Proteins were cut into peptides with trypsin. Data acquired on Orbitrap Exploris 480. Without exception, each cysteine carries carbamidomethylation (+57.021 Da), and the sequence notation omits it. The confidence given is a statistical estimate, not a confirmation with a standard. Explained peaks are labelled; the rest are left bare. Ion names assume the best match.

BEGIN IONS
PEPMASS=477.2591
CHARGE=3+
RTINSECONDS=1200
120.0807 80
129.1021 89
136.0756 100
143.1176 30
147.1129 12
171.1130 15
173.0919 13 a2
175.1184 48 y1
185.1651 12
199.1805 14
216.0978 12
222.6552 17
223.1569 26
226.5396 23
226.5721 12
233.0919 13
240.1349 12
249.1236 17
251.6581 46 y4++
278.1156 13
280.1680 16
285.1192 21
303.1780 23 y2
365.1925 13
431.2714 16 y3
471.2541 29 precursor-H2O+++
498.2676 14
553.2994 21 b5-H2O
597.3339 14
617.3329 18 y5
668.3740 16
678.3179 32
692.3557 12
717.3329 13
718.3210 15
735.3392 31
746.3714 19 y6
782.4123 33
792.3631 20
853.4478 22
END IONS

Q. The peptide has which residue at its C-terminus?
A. It is arginine (R).

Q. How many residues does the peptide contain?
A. The peptide is 12 residues long.

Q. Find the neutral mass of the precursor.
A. 1428.755 Da = 3 × (m/z − 1.00728).

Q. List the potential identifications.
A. EAEKIIEDAKQR, 0.99